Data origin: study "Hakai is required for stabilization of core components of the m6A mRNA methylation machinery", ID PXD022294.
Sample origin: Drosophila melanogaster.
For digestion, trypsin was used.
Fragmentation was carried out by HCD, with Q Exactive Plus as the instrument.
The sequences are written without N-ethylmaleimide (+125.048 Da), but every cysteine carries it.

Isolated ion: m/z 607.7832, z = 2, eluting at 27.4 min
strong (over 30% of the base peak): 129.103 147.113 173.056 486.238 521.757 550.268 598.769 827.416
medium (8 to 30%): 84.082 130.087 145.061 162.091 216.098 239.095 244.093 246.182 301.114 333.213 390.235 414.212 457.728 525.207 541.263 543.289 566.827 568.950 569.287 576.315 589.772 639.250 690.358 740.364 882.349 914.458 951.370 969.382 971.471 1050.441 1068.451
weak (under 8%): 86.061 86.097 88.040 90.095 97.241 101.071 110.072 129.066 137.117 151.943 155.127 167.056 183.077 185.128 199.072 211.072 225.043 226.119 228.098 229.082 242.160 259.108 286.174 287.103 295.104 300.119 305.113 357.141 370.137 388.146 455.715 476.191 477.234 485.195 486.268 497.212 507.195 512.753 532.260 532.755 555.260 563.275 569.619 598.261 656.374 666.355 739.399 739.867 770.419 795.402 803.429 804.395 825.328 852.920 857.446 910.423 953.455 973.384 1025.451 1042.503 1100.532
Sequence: DGAGSHNWGSVK (confident, 99%)
Chemical formula: C51H75N17O18 | Theoretical neutral mass: 1213.5476 Da | Precursor mass error: +3.5 ppm | Bonds covered: 11 of 11 | Precursor neutral mass: 1213.552 Da
Peak identities:
550.268,y11²⁺
147.113,y1
173.056,b2
486.238,y9²⁺
129.103,y1-H2O
521.757,y10²⁺
827.416,y7
971.471,y9
690.358,y6
130.087,y1-NH3
414.212,y7²⁺
390.235,y4
576.315,y5
244.093,b3
84.082,Imm-K-NH3
951.370,b10-H2O
969.382,b10
246.182,y2
1050.441,b11-H2O
457.728,y8²⁺
1068.451,b11
333.213,y3
525.207,b6
882.349,b9
301.114,b4
541.263,y11-H2O²⁺
639.250,b7
145.061,a2
216.098,a3
388.146,b5
825.328,b8
110.072,Imm-H
477.234,y9-H2O²⁺
507.195,b6-H2O
370.137,b5-H2O
497.212,a6
512.753,y10-H2O²⁺
101.071,internal GA-CO
88.040,a1
485.195,b10²⁺
476.191,b10-H2O²⁺
1042.503,y10
129.066,internal GA
953.455,y9-H2O